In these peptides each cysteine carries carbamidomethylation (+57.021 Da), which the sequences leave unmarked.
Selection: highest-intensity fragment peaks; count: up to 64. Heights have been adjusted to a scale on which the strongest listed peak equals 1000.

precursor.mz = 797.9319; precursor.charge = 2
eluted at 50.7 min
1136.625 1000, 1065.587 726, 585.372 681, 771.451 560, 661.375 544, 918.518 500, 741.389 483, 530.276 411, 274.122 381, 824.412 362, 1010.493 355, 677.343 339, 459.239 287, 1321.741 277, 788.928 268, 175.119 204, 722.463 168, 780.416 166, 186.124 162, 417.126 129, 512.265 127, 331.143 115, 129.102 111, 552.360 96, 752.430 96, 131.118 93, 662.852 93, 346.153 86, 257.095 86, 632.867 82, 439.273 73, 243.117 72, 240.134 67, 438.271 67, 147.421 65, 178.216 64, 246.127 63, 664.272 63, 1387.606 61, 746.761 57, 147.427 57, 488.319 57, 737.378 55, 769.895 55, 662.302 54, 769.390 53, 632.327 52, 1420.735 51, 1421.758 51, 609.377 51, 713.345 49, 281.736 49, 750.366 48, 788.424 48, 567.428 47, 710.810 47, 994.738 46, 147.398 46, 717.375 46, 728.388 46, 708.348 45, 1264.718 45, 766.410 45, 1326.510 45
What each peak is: 175.119 y1 | 488.319 y4 | 585.372 y5 | 771.451 y6 | 918.518 y7 | 1065.587 y8 | 1136.625 y9 | 1264.718 y10 | 632.867 y10++ | 1321.741 y11 | 661.375 y11++ | 741.389 y12++ | 274.122 b2 | 331.143 b3 | 459.239 b4 | 530.276 b5 | 677.343 b6 | 824.412 b7 | 1010.493 b8 | 1420.735 b12 | 512.265 b5-H2O | 246.127 a2 | 788.928 p-H2O++ | 186.124 internal GK | 346.153 internal CGK
Peptide: LCGKAFFWPSLLR
How sure: secure
Modifications: only the fixed ones | Calculated mass: 1593.8490 Da | Intensity explained: 75% | Bonds covered: 10 of 12

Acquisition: Recorded for this sample: run type: standard. Fragmented by HCD. The sample consists of synthetic peptides.